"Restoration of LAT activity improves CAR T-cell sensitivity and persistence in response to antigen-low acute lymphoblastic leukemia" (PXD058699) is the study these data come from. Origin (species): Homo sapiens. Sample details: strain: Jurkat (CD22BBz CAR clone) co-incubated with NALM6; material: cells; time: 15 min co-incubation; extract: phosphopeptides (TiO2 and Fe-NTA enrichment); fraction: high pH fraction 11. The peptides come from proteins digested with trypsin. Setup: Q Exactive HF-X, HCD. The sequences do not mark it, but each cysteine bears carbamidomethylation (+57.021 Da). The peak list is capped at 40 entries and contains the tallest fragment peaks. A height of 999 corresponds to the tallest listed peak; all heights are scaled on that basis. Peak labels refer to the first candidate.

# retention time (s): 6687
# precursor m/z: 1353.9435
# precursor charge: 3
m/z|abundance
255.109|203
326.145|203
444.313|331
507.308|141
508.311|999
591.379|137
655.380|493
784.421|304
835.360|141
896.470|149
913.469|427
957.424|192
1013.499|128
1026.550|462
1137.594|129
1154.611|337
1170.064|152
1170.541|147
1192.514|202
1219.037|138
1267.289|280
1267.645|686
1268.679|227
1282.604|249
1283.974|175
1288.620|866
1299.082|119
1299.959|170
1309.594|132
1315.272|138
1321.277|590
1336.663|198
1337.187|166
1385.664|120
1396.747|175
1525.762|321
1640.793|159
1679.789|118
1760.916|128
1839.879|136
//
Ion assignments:
y(4) 508.311
y(5) 655.380
y(6) 784.421
y(7) 913.469
y(8) 1026.550
y(9) 1154.611
y(11) 1396.747
y(13) 1640.793
b(8) 835.360
b(11) 1192.514
y(4)-CH4SO 444.313
y(5)-CH4SO 591.379
y(9)-NH3 1137.594
y(22)-H3PO4²⁺ 1385.664
b(3)-H2O 255.109
b(4)-H2O 326.145
b(18)-H3PO4²⁺ 1013.499
b(21)-H3PO4²⁺ 1219.037
prec-H3PO4³⁺ 1321.277
Top hit: NASASFQELEDK(+4)K(+4)ELS(ph)EES(ph)EDEELQLEEFPM(ox)LK(+4) - very likely
Modified residues: a SILAC label on K12, a SILAC label on K13, phosphorylation on S16, phosphorylation on S19, oxidation on M31 and a SILAC label on K33 | Elemental formula: C166H249[2H]12N39O72P2S | Calculated mass: 4058.7910 Da | Precursor error: +4.4 ppm | Share of listed intensity explained: 54% | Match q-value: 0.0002 | Protein's organism: Homo sapiens | Residues whose order the peaks leave open: N1-E8, L9-D11, K12-E20, D21-E22, E23-L24, P30-K33